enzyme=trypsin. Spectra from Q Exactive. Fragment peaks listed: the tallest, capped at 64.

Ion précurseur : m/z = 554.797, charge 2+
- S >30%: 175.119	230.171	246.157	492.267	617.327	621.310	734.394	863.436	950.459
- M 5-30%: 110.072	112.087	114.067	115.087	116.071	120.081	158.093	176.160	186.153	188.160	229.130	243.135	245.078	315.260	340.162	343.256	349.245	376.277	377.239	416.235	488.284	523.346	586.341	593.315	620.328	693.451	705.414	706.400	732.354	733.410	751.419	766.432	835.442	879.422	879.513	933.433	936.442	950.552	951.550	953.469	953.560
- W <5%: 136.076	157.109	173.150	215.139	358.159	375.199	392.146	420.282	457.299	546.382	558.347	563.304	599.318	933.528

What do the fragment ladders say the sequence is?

The precursor has m/z 554.797 and charge 2+, which gives a neutral mass of 1107.579 Da.

y series, read from the C-terminus, starting from water plus a proton (19.018):
y1 175.119: +156.101 = R
y2 246.157: +71.038 = A
y3 375.199: +129.042 = E
y4 488.284: +113.085 = L/I
y5 617.327: +129.043 = E
y6 732.354: +115.027 = D
Whole peptide (MH+) minus the last y ion: 376.23 = F with the terminal +229.16

b series, N-terminal residue first, counted from a proton (1.007):
b1 377.239: +376.232 = F with the terminal +229.16
b2 492.267: +115.028 = D
b3 621.310: +129.043 = E
b4 734.394: +113.084 = L/I
b5 863.436: +129.042 = E
MH+ minus water minus the last b ion: 227.14 = a gap (could be A + R, or L/I + N, or Q + V, in either order)

The peptide matched here is [TMT6plex]-FDELEAR; its mass is calculated as 1107.576 Da. The steps do not tell L from I, so the letters chosen there are not shown by the ladders.

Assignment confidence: very high
Labelled peaks:
| m/z | ion |
|---|---|
| 112.09 | R-NH3 immonium |
| 120.08 | F immonium |
| 157.11 | y1-H2O |
| 158.09 | y1-NH3 |
| 175.12 | y1 |
| 215.14 | int. EL-CO |
| 229.13 | y2-NH3 |
| 230.17 | intact tag |
| 243.14 | int. EL |
| 245.08 | int. DE |
| 246.16 | y2 |
| 349.25 | a1 |
| 358.16 | int. DEL |
| 375.20 | y3 |
| 377.24 | b1 |
| 488.28 | y4 |
| 492.27 | b2 |
| 593.32 | a3 |
| 599.32 | y5-H2O |
| 617.33 | y5 |
| 621.31 | b3 |
| 706.40 | a4 |
| 732.35 | y6 |
| 734.39 | b4 |
| 835.44 | a5 |
| 863.44 | b5 |